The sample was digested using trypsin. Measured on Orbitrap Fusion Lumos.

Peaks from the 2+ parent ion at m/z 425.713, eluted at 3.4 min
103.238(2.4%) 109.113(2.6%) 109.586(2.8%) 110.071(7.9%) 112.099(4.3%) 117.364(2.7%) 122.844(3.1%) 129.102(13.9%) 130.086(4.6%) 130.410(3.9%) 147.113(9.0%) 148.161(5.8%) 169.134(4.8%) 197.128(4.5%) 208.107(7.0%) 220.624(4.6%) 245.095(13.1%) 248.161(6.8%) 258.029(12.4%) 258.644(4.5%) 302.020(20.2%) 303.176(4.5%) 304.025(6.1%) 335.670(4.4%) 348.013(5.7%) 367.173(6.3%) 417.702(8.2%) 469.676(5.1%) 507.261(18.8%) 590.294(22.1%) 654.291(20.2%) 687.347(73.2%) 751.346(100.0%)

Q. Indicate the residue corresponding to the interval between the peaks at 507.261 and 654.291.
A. Subtraction gives 147.030, which matches the residue mass of methionine (M) with oxidation (147.035).

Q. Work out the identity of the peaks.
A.
* 147.113 = y1
* 248.161 = y2
* 507.261 = y4
* 654.291 = y5
* 751.346 = y6
* 197.128 = b2
* 129.102 = y1-H2O
* 130.086 = y1-NH3
* 590.294 = y5-CH4SO
* 687.347 = y6-CH4SO
* 367.173 = y6-H2O^2
* 169.134 = a2
* 245.095 = internal PM[Oxidation]

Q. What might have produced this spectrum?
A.
  VPM[Oxidation]MQTK [95%]

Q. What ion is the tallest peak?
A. That's y6 at m/z 751.346, in other words the last 6 residues (PMMQTK), charge 1+.

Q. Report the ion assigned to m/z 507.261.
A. The ion observed at m/z 507.261 is y4. It represents the last 4 residues (MQTK), charge 1+.

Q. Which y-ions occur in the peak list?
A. y1, y2, y4, y5 and y6.